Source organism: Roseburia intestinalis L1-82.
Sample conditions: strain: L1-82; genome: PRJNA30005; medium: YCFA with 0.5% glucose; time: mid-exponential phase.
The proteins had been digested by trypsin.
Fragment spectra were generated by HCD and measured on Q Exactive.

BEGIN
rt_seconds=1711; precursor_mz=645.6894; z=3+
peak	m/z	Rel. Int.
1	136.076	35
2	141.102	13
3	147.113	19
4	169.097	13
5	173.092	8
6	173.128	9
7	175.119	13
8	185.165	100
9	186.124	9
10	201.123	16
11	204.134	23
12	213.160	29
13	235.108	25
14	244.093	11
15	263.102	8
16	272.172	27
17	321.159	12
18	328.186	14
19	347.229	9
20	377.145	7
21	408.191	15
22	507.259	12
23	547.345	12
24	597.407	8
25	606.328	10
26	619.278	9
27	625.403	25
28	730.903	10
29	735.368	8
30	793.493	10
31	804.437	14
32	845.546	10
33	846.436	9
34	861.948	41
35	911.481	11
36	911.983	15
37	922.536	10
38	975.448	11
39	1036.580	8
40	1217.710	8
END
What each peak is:
147.11,y1
173.13,int IS-CO
185.17,a2
201.12,int IS
213.16,b2
235.11,int DF-CO
244.09,int NE
263.10,int DF
328.19,b3
347.23,y3
377.15,int DFN
547.35,y5
730.90,y12²⁺
804.44,y13²⁺
845.55,y7
861.95,y14²⁺
911.48,y15²⁺
911.98,y15²⁺ 13C
1217.71,y10
Putative peptide: IVDFNEDEKK[Carbamidomethyl]ISLSIK
Certainty: fair